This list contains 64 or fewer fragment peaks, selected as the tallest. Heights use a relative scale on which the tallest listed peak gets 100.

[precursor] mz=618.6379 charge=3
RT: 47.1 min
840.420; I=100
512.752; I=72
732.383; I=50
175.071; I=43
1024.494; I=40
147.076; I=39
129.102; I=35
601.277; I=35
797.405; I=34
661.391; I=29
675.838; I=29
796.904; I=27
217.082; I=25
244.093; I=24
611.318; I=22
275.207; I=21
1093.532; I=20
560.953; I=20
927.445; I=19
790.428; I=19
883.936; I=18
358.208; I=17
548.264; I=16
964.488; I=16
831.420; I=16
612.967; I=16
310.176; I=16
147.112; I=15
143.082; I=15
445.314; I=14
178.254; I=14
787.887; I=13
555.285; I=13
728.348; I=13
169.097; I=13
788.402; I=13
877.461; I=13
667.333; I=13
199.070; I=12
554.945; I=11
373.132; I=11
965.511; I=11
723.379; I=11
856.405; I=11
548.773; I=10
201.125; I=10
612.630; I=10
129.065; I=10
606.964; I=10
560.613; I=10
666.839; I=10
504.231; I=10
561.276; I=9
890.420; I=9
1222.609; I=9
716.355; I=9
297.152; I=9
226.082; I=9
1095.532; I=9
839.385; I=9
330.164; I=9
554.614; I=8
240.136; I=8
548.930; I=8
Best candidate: SSSELEKESSESEAVKK - 99%
Modified residues: none; Monoisotopic mass: 1852.8902 Da; Mass error: +0.9 ppm; Bond coverage: 14 of 16; Order taken from the database: S12-E13, A14-V15
Assignments: 129.102 -> y1-H2O, 147.076 -> a2, 147.112 -> y1, 175.071 -> b2, 199.070 -> internal SE-H2O, 217.082 -> internal SE, 244.093 -> b3-H2O, 275.207 -> y2, 330.164 -> internal SEL, 373.132 -> b4-H2O, 445.314 -> y4, 504.231 -> b5, 560.613 -> y15+++, 611.318 -> y11++, 612.630 -> precursor-H2O+++, 612.967 -> precursor-NH3+++, 661.391 -> y6, 666.839 -> y12-H2O++, 667.333 -> y12-NH3++, 675.838 -> y12++, 723.379 -> y13-H2O++, 732.383 -> y13++, 787.887 -> y14-H2O++, 790.428 -> y7, 796.904 -> y14++, 797.405 -> y14++ M+1, 831.420 -> y15-H2O++, 840.420 -> y15++, 877.461 -> y8, 883.936 -> y16++, 890.420 -> b8, 927.445 -> precursor++, 964.488 -> y9, 1093.532 -> y10

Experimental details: Peptides were produced with trypsin as the protease. The experiment used HCD for fragmentation.